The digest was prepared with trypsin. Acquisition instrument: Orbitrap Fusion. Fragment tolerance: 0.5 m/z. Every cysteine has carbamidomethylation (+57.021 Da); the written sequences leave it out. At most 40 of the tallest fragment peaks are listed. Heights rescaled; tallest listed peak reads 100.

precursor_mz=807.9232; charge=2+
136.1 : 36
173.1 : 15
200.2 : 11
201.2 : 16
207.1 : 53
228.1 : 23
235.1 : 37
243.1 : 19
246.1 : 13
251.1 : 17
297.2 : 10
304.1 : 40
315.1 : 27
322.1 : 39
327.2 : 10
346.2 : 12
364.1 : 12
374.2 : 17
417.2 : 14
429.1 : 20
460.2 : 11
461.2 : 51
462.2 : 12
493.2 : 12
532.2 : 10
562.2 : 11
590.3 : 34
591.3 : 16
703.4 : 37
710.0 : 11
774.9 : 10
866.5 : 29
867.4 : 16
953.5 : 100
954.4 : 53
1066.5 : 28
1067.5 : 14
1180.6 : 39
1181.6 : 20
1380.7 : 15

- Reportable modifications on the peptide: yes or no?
  Nope.

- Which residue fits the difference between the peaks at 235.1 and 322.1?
  Measured gap 87.0 versus residue mass 87.0: a match to serine (S).

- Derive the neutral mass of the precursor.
  1613.832 Da, i.e. (m/z − 1.00728) × 2.

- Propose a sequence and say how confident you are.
  AYSLNISYLESQVK
ID confidence: near certain

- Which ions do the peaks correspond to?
  246.1 = y2; 374.2 = y3; 461.2 = y4; 590.3 = y5; 703.4 = y6; 866.5 = y7; 953.5 = y8; 1066.5 = y9; 1180.6 = y10; 1380.7 = y12; 235.1 = b2; 322.1 = b3; 228.1 = y2-H2O; 304.1 = b3-H2O; 417.2 = b4-H2O; 532.2 = b5-NH3; 207.1 = a2; 136.1 = immonium Y; 462.2 = y4 iso1; 591.3 = y5 iso1; 867.4 = y7 iso1; 954.4 = y8 iso1; 1067.5 = y9 iso1; 1181.6 = y10 iso1

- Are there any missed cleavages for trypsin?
  It has none.

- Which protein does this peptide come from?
  Phycobiliprotein ApcE (Tery_2210, Q112Y5), residues 308 to 321 (shared; other genes: 1).